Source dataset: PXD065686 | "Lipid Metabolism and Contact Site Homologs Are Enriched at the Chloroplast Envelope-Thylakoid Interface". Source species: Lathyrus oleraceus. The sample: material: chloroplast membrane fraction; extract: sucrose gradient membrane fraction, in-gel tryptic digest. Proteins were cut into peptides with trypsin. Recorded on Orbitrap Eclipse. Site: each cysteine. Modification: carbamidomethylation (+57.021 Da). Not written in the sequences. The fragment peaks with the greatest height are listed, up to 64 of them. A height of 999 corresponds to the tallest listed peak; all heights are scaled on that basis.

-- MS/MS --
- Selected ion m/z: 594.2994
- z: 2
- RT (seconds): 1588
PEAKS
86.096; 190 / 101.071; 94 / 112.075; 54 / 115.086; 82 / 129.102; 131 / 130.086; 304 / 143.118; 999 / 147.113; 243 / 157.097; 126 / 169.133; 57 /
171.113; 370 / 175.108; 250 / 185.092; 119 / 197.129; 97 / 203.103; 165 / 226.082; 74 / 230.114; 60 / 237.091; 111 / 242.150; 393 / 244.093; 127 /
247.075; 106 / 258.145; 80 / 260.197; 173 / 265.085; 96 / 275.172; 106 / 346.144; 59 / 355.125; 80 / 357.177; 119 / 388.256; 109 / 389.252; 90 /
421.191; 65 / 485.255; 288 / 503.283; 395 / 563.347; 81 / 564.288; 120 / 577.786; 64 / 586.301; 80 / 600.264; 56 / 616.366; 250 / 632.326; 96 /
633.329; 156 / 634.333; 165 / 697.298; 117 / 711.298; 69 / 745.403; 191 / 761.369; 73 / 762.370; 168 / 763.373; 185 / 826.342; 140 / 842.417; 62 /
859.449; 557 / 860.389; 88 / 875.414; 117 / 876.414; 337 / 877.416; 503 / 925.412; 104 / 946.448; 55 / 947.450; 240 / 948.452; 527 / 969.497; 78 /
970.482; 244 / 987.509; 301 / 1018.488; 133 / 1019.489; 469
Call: GLAANEEDLQK, probability 0.99
Elemental formula: C49H82N14O20
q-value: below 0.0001
Organism: Pisum sativum
Order not fixed by the main ion series: G1-L2
What each peak is: 86.096 imm(L/I) | 101.071 imm(Q) | 129.102 y1-18 | 130.086 y1-17 | 143.118 a2 | 147.113 y1 | 171.113 b2 | 242.150 b3 | 258.145 y2-17 | 275.172 y2 | 357.177 internal DLQ | 388.256 y3 | 503.283 y4 | 632.326 y5 | 761.369 y6 | 875.414 y7 | 946.448 y8